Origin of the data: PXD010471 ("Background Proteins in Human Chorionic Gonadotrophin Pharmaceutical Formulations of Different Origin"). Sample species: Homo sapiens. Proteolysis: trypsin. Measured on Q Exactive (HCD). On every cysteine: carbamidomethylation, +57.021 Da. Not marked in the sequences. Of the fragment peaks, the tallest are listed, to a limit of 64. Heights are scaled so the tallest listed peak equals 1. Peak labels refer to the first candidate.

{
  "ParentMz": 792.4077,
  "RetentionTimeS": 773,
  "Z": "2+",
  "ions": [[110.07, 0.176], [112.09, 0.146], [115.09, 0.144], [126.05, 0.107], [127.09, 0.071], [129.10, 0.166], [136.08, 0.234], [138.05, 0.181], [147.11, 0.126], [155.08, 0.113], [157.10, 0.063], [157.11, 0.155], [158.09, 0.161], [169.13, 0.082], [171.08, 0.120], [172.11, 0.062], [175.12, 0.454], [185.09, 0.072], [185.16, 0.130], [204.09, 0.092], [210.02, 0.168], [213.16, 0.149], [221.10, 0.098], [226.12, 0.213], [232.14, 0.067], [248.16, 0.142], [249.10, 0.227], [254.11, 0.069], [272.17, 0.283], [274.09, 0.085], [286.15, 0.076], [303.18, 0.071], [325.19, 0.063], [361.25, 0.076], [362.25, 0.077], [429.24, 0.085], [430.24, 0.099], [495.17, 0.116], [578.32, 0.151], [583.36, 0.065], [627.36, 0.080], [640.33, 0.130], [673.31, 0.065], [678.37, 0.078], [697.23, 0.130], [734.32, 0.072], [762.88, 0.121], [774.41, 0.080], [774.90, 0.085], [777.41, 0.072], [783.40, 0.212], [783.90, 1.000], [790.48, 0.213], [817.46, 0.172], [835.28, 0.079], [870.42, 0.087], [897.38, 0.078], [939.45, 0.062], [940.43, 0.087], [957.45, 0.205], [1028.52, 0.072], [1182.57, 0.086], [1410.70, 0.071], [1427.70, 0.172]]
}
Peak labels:
175.12: y(1) +R
232.14: y(2) +G
303.18: y(3) +A
627.36: y(6) +PQV
1028.52: y(10)
1427.70: y(14)
870.42: b(8)
957.45: b(9) +S
1182.57: b(11) +PQ
157.11: y(1)-H2O
158.09: y(1)-NH3
286.15: y(3)-NH3
939.45: b(9)-H2O
940.43: b(9)-NH3
783.40: precursor-H2O^2
783.90: precursor-NH3^2
325.19: internal PQV
112.09: imm R-NH3
Rank 1: RPSSQGWASPQVAGR 0.99
Formula: C67H106N24O21
Calculated mass: 1582.7964 Da
Matched intensity: 37%
Source protein: ADAMTS-like protein 4 (ADAMTSL4, Q6UY14)
Organism: Homo sapiens
Stretches of unproven order: P2-Q5, G6-A8, P10-Q11